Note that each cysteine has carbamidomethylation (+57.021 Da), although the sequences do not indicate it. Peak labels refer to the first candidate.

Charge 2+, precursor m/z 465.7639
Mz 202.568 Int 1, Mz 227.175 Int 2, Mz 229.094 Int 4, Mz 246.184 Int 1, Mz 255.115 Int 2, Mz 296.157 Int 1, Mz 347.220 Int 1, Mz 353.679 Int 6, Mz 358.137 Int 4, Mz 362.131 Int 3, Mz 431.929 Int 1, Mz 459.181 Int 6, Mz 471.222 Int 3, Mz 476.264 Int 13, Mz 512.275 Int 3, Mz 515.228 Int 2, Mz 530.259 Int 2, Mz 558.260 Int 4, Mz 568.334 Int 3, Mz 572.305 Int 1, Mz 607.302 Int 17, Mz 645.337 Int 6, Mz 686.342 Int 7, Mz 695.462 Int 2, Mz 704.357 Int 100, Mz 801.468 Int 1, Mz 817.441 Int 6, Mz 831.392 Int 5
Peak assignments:
227.175	b2
246.184	y2
347.220	y3
358.137	int. PME
471.222	int. LPME
476.264	y4
607.302	y5
686.342	y6-H2O
704.357	y6
817.441	y7
What it could be: {"ILPMETVK": "very strong, 99%"}
Modified residues: none; Chemical formula: C42H75N9O12S; Theoretical neutral mass: 929.5256 Da; Matched intensity: 74%; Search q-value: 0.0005; Protein's organism: Periconia digitata; Neutral mass: 929.513 Da; Residues the ladder does not order: V7-K8

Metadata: The sample was sourced from Periconia digitata. Sample conditions: strain: Y3 (CNCM I-4278); material: mycelium. Digest: trypsin. Instrument | timsTOF Pro.